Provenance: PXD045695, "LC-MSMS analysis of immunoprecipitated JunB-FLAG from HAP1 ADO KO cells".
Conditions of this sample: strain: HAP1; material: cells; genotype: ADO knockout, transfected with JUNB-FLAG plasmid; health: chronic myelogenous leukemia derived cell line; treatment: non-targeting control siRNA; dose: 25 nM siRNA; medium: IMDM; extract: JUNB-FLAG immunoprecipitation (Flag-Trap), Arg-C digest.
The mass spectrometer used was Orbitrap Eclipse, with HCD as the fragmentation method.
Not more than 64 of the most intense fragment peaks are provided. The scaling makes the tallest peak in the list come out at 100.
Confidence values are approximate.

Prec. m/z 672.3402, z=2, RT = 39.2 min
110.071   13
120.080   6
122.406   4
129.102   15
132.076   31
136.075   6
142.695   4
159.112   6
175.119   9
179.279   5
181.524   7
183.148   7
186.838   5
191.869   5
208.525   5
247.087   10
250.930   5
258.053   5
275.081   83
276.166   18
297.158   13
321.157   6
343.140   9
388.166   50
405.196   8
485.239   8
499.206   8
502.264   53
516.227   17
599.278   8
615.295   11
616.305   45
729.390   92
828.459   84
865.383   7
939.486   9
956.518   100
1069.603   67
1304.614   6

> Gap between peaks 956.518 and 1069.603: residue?
It works out to 113.085, which fits leucine or isoleucine (L/I) (residue mass 113.084).

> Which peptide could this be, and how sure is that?
NC[Carbamidomethyl]LQVLNPETR
Estimated confidence: 99%
Other candidates: none

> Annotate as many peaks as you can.
y8 (956.518), y6 (729.390), y7 (828.459), b2 (275.081), y9 (1069.603), y4 (502.264), b3 (388.166), y5 (616.305), y2 (276.166), b4 (516.227), b5 (615.295), a2 (247.087), y1 (175.119), y5-NH3 (599.278), y4-NH3 (485.239), b2-NH3 (258.053)

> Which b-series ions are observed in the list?
b2, b3, b4 and b5.